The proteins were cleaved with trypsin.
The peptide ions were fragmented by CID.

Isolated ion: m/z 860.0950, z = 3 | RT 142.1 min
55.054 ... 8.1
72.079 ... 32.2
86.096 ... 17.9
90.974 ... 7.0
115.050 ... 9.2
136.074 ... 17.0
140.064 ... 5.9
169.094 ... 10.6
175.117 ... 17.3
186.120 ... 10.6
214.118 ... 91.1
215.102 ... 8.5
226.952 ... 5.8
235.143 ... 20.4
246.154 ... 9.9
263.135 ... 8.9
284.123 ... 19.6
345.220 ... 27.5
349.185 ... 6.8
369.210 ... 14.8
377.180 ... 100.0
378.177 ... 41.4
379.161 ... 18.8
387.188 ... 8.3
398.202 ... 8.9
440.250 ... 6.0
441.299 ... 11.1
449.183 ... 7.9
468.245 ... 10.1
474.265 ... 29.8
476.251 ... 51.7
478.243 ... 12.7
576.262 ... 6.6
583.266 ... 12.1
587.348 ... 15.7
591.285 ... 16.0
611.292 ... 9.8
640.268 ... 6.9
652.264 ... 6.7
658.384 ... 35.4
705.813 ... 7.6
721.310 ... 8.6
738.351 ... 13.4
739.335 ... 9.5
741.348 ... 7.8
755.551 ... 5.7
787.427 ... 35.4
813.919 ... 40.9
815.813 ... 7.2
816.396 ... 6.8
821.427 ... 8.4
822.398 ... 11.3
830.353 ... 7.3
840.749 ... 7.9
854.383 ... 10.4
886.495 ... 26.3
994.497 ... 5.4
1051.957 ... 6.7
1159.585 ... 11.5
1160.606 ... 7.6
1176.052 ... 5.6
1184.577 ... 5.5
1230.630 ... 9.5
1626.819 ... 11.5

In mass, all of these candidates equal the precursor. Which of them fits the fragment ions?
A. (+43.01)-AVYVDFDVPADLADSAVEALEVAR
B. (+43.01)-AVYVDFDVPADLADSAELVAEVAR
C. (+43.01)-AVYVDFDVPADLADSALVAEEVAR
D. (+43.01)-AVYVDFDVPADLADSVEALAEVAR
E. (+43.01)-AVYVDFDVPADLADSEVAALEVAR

Choice A, (+43.01)-AVYVDFDVPADLADSAVEALEVAR. Compare the matched b and y ions: 19 for A, 16 for B, 16 for C, 16 for D and 17 for E.

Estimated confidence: 0.90
Fragment assignments:
175.117 → y1
246.154 → y2
345.220 → y3
474.265 → y4
587.348 → y5
658.384 → y6
787.427 → y7
886.495 → y8
1159.585 → y11
1230.630 → y12
1626.819 → y16
813.919 → y16++
994.497 → y19++
115.050 → b1
214.118 → b2
377.180 → b3
476.251 → b4
591.285 → b5
738.351 → b6
349.185 → a3
215.102 → internal VD
235.143 → internal VY-CO
263.135 → internal VY
284.123 → internal PAD
387.188 → internal LADS
468.245 → internal PADLA
583.266 → internal PADLAD
72.079 → Imm-V
86.096 → Imm-L/I
136.074 → Imm-Y